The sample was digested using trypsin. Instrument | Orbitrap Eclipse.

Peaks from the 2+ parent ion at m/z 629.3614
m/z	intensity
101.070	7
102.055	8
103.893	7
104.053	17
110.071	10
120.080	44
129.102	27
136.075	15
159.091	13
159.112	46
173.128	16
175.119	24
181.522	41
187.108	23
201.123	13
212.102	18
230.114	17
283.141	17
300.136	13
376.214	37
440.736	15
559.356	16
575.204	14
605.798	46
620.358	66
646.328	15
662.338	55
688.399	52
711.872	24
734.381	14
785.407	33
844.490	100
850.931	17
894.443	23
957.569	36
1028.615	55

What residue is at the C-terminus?
Residue: arginine (R).

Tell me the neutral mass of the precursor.
It comes to 1256.708 Da, via (m/z − 1.00728) × 2.

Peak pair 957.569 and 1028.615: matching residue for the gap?
Difference 71.046, in line with alanine (A) (residue mass 71.037).

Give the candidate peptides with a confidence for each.
QTALGVETLVAR
Match confidence: 0.99
Alternatives: nothing close

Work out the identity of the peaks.
y(8)+ (844.490), prec-H2O++ (620.358), y(10)+ (1028.615), y(6)+ (688.399), y(9)+ (957.569), y(1)+ (175.119), b(2)-H2O+ (212.102), b(2)+ (230.114), b(3)-H2O+ (283.141), y(5)+ (559.356), imm(E) (102.055), a(1)+ (101.070)

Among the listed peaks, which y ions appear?
y1, y5, y6, y8, y9 and y10.